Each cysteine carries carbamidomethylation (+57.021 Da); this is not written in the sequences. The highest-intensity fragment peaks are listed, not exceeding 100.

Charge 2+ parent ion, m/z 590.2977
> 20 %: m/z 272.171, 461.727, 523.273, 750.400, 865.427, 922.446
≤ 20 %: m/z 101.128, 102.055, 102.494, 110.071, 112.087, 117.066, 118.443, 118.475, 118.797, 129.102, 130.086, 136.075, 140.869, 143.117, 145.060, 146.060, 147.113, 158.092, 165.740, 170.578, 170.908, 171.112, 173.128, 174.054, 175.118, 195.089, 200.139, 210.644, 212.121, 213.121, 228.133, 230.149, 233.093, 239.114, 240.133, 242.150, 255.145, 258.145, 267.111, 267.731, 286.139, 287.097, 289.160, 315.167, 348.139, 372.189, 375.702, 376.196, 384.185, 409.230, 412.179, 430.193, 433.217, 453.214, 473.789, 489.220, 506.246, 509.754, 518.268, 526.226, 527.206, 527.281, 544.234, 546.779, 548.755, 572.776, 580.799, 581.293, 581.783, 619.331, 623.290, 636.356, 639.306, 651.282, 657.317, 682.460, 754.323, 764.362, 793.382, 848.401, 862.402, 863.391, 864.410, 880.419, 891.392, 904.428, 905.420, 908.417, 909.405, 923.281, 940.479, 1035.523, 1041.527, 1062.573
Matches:
1. SGIGDNLNHPR: 99%
Elemental formula: C48H78N18O17
Calculated monoisotopic mass: 1178.5792 Da
Mass error: +1.4 ppm
Explained intensity: 80%
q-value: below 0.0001
Residues whose order the peaks leave open: none
Explained peaks: 110.071 = immonium H | 112.087 = immonium R-NH3 | 117.066 = a2 | 143.117 = internal GI-CO | 145.060 = b2 | 158.092 = y1-NH3 | 171.112 = internal GI | 175.118 = y1 | 200.139 = internal NL-CO | 228.133 = internal NL | 230.149 = a3 | 240.133 = b3-H2O | 255.145 = y2-NH3 | 258.145 = b3 | 272.171 = y2 | 286.139 = internal IGD | 287.097 = internal GDN | 315.167 = b4 | 375.702 = y6++ | 409.230 = y3 | 412.179 = b5-H2O | 430.193 = b5 | 433.217 = y7++ | 453.214 = y8-NH3++ | 461.727 = y8++ | 506.246 = y4-NH3 | 509.754 = y9-NH3++ | 518.268 = y9++ | 523.273 = y4 | 526.226 = b6-H2O | 527.206 = b6-NH3 | 544.234 = b6 | 546.779 = y10++ | 581.293 = precursor-H2O++ | 581.783 = precursor-NH3++ | 619.331 = y5-NH3 | 636.356 = y5 | 639.306 = b7-H2O | 657.317 = b7 | 750.400 = y6 | 848.401 = y7-NH3 | 865.427 = y7 | 880.419 = a9 | 891.392 = b9-NH3 | 904.428 = y8-H2O | 905.420 = y8-NH3 | 908.417 = b9 | 922.446 = y8 | 1035.523 = y9

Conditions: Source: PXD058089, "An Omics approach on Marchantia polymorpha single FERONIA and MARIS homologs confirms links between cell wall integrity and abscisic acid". This one is from Marchantia polymorpha. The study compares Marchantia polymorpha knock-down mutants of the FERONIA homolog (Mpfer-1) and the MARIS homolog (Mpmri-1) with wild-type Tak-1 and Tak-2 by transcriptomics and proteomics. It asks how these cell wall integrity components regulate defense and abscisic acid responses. Sample details: run type: fraction series; material: thallus with rhizoids; pooled conditions: Tak-1, Tak-2, Mpfer-1, Mpmri-1; extract: strong cation exchange fractionation; fraction: SCX fraction 8. The digesting enzyme was trypsin. Run on Q Exactive Plus, fragmented with HCD.